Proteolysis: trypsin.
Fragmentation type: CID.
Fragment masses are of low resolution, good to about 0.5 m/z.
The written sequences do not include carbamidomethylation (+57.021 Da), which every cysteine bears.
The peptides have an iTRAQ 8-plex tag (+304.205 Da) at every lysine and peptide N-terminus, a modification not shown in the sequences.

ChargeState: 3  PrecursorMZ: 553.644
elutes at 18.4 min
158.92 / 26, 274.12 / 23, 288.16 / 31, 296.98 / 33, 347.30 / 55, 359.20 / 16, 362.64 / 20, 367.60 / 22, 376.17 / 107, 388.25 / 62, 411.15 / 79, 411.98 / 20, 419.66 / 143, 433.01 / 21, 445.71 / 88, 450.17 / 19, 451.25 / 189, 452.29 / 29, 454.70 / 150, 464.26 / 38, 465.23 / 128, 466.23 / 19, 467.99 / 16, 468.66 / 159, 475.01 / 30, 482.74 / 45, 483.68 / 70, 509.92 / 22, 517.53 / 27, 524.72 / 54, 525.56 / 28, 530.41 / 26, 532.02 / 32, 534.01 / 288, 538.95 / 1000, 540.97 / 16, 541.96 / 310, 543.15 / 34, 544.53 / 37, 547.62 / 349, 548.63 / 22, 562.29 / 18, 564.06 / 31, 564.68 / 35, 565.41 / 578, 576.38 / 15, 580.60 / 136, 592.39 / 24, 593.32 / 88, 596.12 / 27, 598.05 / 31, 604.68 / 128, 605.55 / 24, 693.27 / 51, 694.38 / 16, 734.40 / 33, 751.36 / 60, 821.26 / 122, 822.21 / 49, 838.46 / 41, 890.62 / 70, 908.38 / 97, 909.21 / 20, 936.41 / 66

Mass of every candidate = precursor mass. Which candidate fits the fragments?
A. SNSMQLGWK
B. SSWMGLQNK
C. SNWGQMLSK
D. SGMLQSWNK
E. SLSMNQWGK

D - SGMLQSWNK. Looking at matched b and y ions, we get 6 for A, 4 for B, 1 for C, 12 for D and 9 for E.

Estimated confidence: confident, 99%
Fragment annotation:
- 451.25: y1
- 565.41: y2
- 751.36: y3
- 376.17: y3++
- 838.46: y4
- 419.66: y4++
- 483.68: y5++
- 693.27: b4
- 347.30: b4++
- 821.26: b5
- 908.38: b6
- 454.70: b6++
- 604.68: b8++
- 445.71: b6-H2O++
- 538.95: b7-H2O++
- 158.92: imm. W
- 452.29: y1 M+1
- 694.38: b4 M+1
- 822.21: b5 M+1
- 909.21: b6 M+1